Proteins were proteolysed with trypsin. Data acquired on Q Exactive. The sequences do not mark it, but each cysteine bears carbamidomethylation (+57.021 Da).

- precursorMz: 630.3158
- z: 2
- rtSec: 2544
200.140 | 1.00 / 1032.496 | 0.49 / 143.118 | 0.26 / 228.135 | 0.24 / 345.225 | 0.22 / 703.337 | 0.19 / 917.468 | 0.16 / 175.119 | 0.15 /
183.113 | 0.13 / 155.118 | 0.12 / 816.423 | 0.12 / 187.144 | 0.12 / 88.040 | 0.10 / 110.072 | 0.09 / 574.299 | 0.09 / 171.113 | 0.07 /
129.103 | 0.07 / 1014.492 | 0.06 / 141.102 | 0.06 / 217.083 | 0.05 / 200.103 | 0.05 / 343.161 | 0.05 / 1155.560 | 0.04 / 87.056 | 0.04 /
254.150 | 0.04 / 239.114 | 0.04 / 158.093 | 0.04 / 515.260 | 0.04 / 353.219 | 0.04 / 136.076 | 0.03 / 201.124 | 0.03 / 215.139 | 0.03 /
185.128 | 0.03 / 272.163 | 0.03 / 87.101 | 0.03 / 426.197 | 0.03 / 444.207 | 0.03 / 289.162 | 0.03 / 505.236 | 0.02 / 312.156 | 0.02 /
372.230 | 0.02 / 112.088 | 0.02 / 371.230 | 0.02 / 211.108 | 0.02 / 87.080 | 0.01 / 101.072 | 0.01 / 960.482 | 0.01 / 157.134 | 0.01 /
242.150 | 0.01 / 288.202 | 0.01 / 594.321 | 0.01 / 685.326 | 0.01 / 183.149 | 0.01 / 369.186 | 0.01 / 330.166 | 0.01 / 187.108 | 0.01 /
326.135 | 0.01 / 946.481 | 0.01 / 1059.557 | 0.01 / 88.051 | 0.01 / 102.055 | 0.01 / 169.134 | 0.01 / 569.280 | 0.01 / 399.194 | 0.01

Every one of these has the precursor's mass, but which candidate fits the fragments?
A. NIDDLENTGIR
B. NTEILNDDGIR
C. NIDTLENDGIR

NIDTLENDGIR, listed as C. b and y ions matched to peaks: 7 for A, 3 for B and 11 for C.

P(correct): 0.99
Fragment annotation:
175.12 → y1
288.20 → y2
345.23 → y3
574.30 → y5
703.34 → y6
816.42 → y7
917.47 → y8
1032.50 → y9
228.14 → b2
343.16 → b3
444.21 → b4
158.09 → y1-NH3
685.33 → y6-H2O
1014.49 → y9-H2O
211.11 → b2-NH3
326.14 → b3-NH3
426.20 → b4-H2O
87.06 → a1
200.14 → a2
143.12 → int(GI-CO)
171.11 → int(GI)
187.14 → int(TL-CO)
215.14 → int(TL)
217.08 → int(DT)
312.16 → int(IDT-H2O)
330.17 → int(IDT)
88.04 → imm D
102.06 → imm E
112.09 → imm R-NH3